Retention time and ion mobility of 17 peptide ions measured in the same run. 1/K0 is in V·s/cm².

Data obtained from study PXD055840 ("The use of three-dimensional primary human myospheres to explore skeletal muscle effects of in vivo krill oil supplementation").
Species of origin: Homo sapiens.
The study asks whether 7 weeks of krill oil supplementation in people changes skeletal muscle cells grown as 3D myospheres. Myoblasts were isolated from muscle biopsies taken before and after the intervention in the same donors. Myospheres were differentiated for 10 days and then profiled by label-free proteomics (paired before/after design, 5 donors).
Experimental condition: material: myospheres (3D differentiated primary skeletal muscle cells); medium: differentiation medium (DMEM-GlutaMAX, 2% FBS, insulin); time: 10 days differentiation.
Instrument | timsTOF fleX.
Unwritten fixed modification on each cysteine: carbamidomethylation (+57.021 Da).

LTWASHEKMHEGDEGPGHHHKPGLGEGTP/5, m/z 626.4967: 27.2 min, 1/K0 0.860
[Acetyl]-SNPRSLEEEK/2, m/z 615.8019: 22.0 min, 1/K0 0.898
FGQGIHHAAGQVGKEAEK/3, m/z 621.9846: 15.3 min, 1/K0 0.900
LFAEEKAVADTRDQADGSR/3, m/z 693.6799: 35.5 min, 1/K0 0.942
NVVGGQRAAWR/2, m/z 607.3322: 23.0 min, 1/K0 0.907
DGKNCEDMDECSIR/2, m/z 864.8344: 22.9 min, 1/K0 1.004
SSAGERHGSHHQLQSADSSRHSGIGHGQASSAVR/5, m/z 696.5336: 7.1 min, 1/K0 0.931
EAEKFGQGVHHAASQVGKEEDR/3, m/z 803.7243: 20.6 min, 1/K0 1.006
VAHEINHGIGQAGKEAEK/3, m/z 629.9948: 11.9 min, 1/K0 0.892
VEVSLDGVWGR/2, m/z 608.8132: 36.8 min, 1/K0 0.894
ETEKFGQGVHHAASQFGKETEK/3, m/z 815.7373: 27.3 min, 1/K0 1.042
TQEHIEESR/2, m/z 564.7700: 6.4 min, 1/K0 0.857
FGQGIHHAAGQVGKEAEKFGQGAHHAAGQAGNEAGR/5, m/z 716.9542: 35.7 min, 1/K0 0.935
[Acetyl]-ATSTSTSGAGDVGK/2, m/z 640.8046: 30.3 min, 1/K0 0.898
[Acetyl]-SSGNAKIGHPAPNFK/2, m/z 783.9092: 29.6 min, 1/K0 1.007
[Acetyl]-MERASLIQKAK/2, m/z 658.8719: 36.1 min, 1/K0 0.982
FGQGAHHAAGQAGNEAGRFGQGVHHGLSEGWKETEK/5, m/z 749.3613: 35.6 min, 1/K0 0.960